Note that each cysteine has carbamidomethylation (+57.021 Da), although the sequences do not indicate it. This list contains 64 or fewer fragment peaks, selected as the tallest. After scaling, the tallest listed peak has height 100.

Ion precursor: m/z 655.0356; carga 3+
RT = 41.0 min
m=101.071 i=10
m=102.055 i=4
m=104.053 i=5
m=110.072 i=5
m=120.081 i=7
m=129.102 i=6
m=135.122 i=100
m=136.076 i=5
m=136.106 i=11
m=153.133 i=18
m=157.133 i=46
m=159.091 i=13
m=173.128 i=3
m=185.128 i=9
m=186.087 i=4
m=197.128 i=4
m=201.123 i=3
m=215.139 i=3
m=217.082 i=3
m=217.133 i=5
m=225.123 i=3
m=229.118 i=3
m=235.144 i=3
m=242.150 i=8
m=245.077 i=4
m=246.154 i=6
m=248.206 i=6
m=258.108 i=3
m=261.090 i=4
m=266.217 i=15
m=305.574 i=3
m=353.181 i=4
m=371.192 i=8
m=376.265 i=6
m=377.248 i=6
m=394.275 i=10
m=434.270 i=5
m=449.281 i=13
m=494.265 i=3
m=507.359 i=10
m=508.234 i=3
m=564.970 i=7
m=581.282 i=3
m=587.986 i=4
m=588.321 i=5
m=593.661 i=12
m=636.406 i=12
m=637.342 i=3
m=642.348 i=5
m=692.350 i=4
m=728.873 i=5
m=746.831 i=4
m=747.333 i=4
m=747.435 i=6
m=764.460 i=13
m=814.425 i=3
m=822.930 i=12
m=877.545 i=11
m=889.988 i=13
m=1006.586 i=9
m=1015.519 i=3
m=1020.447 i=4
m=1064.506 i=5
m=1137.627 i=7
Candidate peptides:
#1 ALK(+6)DEEK(+6)MELQEIQLK(+6): almost certain
PTMs: a heavy SILAC label on K3, a heavy SILAC label on K7 and a heavy SILAC label on K16
Elemental formula: C66[13C]18H145N21O29S
Error: +0.4 ppm
Matched intensity: 74%
Bond coverage: 13 of 15
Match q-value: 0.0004
Peak identities: 135.122 y1-H2O, 157.133 a2, 153.133 y1, 266.217 y2, 889.988 y14^2, 764.460 y6, 822.930 y13^2, 636.406 y5, 593.661 y14^3, 136.106 y1-NH3, 877.545 y7, 394.275 y3, 507.359 y4, 101.071 immonium Q, 185.128 b2, 1006.586 y8, 242.150 internal-LQ, 371.192 internal-ELQ, 1137.627 y9, 747.435 y6-NH3, 377.248 y3-NH3, 376.265 y3-H2O, 248.206 y2-H2O, 104.053 immonium M, 434.270 b4, 728.873 b12^2, 692.350 b6, 245.077 internal-DE, 102.055 immonium E, 261.090 internal-ME, 353.181 internal-ELQ-H2O, 508.234 internal-K(+6)DEE, 258.108 internal-QE, 217.082 internal-DE-CO

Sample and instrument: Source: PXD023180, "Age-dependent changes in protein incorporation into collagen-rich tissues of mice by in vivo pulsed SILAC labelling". Biological source: Mus musculus. Male mice were fed a heavy-lysine SILAC diet for 3-week pulses at different ages (weaning to 7 weeks, with or without a 3-week light chase; 12–15 weeks; 42–45 weeks). The study measured new protein incorporation into cartilage, bone, skin and plasma to follow proteome turnover during skeletal growth and ageing. Sample conditions: treatment: pulsed SILAC heavy lysine diet. Digestion protease: trypsin. Fragmentation used: HCD.